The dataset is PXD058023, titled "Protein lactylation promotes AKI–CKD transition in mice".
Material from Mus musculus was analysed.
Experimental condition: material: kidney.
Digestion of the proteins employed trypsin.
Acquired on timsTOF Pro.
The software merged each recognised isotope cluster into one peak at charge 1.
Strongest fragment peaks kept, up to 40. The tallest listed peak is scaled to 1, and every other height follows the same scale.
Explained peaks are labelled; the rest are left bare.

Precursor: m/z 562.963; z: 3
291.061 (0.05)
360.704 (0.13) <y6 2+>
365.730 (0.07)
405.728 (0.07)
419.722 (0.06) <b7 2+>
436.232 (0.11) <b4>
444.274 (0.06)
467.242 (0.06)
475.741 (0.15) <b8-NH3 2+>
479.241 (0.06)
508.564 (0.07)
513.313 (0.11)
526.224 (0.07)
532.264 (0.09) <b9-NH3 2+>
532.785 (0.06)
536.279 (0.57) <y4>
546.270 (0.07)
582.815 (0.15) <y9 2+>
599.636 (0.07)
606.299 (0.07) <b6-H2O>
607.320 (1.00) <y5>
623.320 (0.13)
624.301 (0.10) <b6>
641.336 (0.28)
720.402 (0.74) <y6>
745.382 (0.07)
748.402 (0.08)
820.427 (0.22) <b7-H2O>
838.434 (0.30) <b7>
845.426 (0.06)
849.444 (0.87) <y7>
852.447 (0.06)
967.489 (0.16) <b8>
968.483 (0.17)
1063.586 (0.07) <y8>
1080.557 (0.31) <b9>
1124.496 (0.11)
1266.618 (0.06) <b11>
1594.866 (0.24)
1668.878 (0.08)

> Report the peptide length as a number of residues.
A total of 14 residues.

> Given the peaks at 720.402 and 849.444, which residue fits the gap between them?
Measured gap 129.042 versus residue mass 129.043: a match to glutamate (E).

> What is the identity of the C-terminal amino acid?
Residue: arginine (R).

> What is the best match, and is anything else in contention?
{"HGQISTK(hib)ELADFVR": "good, 90%"}

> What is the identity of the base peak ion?
The signal at m/z 607.320 is annotated y5: the last 5 residues (ADFVR), charge 1+.

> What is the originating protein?
F-BAR domain only protein 2 (Fcho2, Q3UQN2), residues 27 to 40.